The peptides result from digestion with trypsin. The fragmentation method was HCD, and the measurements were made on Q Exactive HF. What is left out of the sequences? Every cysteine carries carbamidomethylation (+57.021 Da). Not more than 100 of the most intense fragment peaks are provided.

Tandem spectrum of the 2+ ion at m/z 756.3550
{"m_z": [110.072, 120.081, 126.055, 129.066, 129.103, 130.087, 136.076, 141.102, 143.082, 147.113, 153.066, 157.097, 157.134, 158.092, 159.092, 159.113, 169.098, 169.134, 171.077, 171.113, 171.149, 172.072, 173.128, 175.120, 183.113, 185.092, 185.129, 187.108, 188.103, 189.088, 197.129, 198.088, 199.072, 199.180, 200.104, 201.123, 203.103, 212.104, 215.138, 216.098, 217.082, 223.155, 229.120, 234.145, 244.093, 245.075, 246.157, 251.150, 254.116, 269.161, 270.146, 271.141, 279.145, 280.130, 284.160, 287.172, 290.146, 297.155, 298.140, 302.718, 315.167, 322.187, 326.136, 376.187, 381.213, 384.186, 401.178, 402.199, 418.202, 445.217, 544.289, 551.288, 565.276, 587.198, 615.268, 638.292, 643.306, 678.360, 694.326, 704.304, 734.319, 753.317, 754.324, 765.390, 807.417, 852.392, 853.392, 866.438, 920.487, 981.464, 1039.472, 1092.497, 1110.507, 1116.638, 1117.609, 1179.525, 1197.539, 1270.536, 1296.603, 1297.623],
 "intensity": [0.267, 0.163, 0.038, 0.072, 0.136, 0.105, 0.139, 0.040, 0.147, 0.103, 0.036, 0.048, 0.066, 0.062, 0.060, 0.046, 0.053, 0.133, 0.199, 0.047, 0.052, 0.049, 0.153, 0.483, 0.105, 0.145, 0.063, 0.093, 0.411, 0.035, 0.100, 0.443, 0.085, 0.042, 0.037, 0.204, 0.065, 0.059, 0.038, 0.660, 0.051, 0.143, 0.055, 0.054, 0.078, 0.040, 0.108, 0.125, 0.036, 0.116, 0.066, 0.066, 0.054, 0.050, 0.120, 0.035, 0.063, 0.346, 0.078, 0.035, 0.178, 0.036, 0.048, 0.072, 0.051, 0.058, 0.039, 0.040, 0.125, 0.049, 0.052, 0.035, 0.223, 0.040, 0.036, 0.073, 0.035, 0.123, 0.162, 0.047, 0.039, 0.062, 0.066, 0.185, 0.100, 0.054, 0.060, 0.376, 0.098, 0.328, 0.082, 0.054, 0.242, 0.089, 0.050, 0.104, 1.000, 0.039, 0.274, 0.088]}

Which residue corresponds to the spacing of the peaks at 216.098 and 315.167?
That is a gap of 99.069, so it matches valine (V) (residue mass 99.068).

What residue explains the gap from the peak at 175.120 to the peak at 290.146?
A gap of 115.026 fits aspartate (D), residue mass 115.027.

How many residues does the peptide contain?
Length: 13 residues.

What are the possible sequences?
1. NTVSEDTSLFQDR, 0.99

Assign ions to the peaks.
175.12 is y1, 290.15 is y2, 418.20 is y3, 565.28 is y4, 678.36 is y5, 765.39 is y6, 866.44 is y7, 981.46 is y8, 1110.51 is y9, 1197.54 is y10, 1296.60 is y11, 216.10 is b2, 315.17 is b3, 402.20 is b4, 158.09 is y1-NH3, 401.18 is y3-NH3, 1092.50 is y9-H2O, 1179.53 is y10-H2O, 198.09 is b2-H2O, 199.07 is b2-NH3, 297.16 is b3-H2O, 298.14 is b3-NH3, 384.19 is b4-H2O, 188.10 is a2, 287.17 is a3, 159.11 is internal VS-CO, 169.10 is internal VS-H2O, 171.08 is internal TS-H2O, 173.13 is internal TV-CO, 183.11 is internal TV-H2O, 187.11 is internal VS, 189.09 is internal TS, 201.12 is internal TV, 217.08 is internal SE, 244.09 is internal QD, 245.08 is internal ED, 120.08 is imm(F)

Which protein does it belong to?
Amino acid transporter transmembrane domain-containing protein (slc-36.1, O45936, Caenorhabditis elegans), residues 30 to 42.